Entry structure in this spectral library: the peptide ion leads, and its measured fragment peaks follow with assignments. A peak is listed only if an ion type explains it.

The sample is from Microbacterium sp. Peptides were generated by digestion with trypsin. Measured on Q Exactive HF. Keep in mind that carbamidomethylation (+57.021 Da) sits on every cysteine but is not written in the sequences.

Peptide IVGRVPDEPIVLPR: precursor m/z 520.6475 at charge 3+
175.12 20 y1
183.15 43 internal-PI-CO
185.16 84 a2
211.14 18 internal-PI
213.16 23 b2
214.13 8 internal-GR
255.14 29 y2-NH3
272.17 26 y2
313.20 7 internal-VGR
385.26 27 y3
484.32 100 y4
597.41 34 y5
674.39 15 y12++
694.46 50 y6
723.93 13 y13++
737.43 35 b7
805.49 8 y7-H2O
823.50 13 y7
838.48 9 a8
866.47 47 b8
1035.58 11 y9
1076.60 7 b10
Certainty: 99%